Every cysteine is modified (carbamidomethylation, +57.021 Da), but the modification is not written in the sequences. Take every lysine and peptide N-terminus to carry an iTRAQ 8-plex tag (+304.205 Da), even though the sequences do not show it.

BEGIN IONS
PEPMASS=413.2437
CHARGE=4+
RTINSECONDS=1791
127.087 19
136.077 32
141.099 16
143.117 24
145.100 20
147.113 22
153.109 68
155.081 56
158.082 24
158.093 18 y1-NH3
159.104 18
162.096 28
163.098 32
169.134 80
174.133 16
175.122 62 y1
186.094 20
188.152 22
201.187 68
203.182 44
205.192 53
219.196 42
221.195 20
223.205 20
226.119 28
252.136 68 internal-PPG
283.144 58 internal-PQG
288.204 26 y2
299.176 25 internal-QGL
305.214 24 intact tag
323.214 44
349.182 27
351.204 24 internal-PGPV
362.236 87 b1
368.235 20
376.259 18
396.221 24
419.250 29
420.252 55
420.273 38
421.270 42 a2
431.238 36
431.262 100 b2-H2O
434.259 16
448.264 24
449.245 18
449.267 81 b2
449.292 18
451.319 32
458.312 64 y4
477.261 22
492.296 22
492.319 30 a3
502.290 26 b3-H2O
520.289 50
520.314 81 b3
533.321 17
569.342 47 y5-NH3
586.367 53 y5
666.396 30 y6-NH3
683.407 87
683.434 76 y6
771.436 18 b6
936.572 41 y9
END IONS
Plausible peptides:
1) GSAPPGPVPQGLIR (confidence 99%)
PTMs: only the fixed ones; Error: -6.7 ppm; Explained intensity: 44%; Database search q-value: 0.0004; Source protein: Glutathione-dependent dehydroascorbate reductase (GSTO1, A0ABI7VZB1); Taxon: Felis catus

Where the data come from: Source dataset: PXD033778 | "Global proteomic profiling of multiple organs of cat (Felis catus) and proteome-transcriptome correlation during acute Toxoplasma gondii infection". Source species: Felis catus. Protease: trypsin. Data were collected on TripleTOF 5600.